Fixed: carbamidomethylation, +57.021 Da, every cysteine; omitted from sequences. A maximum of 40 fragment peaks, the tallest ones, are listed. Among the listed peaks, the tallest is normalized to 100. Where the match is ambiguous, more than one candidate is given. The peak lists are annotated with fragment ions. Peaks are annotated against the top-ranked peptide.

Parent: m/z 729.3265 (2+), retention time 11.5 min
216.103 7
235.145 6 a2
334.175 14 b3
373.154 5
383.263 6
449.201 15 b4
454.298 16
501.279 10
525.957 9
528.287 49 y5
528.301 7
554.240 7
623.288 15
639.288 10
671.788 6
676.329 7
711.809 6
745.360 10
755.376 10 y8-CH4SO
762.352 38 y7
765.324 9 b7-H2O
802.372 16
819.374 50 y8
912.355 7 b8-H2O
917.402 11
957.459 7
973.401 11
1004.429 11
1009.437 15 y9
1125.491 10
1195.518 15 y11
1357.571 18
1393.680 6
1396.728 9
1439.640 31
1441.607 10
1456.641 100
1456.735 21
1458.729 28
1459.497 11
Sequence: VYADW(+3.99)GSM(+15.99)PANAR
Confidence in the match: 90%
Other possibilities: none found
Modified residues: oxidation to kynurenine on W5 and oxidation on M8; Theoretical neutral mass: 1456.6405 Da; Mass error: -1.4 ppm; Matched intensity: 35%; Cleavages seen: 6 of 12; From protein: Uncharacterized protein (Amuc_1656, B2UM31); Precursor neutral mass: 1456.638 Da; Residues whose order the peaks leave open: V1-Y2, S7-M8, P9-R13

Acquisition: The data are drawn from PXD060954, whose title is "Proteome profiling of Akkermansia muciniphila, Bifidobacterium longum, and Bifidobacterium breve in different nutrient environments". Taxon: Akkermansia muciniphila ATCC BAA-835. Recorded for this sample: strain: ATCC BAA-835; treatment: monoculture; medium: BHI base medium; material: cell pellet; time: 24 h. For digestion, trypsin was used. Analysis was carried out on timsTOF Pro.